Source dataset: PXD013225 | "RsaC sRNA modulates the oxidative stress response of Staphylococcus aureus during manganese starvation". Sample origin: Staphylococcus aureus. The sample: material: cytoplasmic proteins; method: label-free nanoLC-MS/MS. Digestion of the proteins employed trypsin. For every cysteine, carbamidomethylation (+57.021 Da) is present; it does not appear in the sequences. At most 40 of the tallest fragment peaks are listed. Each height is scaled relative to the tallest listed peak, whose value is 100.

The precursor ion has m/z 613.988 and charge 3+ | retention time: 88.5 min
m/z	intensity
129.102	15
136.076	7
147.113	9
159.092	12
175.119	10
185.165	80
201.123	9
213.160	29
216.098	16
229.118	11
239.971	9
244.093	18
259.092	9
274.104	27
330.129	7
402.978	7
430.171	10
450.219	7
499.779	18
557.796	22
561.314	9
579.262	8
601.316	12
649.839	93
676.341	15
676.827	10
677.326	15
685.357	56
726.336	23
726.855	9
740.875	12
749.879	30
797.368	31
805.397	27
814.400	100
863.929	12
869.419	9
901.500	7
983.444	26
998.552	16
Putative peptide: LVEEAPSPILDDETRR
Confidence: near certain
Modified residues: none
Molecular formula: C78H130N22O29
Calculated monoisotopic mass: 1838.9374 Da
Share of listed intensity explained: 60%
Fragment annotation:
| m/z | ion |
|---|---|
| 175.119 | y(1) +R |
| 561.314 | y(4) +ETR |
| 676.341 | y(5) +D |
| 557.796 | y(9)++ |
| 601.316 | y(10)++ +S |
| 649.839 | y(11)++ +P |
| 685.357 | y(12)++ +A |
| 749.879 | y(13)++ +E |
| 814.400 | y(14)++ +E |
| 863.929 | y(15)++ +V |
| 213.160 | b(2) +LV |
| 740.875 | y(13)-H2O++ |
| 185.165 | a(2) |
| 201.123 | VE-CO internal |
| 229.118 | VE internal |
| 259.092 | EE internal |
| 330.129 | EEA internal |